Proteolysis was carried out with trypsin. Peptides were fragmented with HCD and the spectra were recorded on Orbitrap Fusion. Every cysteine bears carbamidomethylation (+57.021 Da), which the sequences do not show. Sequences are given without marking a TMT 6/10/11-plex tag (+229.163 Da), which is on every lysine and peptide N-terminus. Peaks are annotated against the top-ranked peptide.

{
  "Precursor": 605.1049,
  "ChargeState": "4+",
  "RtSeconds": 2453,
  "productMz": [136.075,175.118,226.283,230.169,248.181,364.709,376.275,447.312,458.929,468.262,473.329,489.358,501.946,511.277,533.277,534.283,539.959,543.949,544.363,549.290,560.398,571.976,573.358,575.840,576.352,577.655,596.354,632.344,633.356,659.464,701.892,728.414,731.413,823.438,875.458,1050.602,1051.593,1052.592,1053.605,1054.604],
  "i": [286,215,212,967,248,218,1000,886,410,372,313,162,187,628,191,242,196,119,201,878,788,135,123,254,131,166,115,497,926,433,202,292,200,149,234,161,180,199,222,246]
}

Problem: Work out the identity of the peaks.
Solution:
376.275,y1 +K
447.312,y2 +A
560.398,y3 +I
659.464,y4 +V
575.840,b6++
633.356,b7++ +D
701.892,b8++ +H
468.262,b8+++
511.277,b9+++ +E
823.438,b10++ +N
549.290,b10+++
136.075,immonium Y
230.169,whole tag

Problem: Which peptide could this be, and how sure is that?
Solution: LGETYKDHENIVIAK 99%

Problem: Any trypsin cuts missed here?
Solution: Missed cleavage count: 1; located after K6.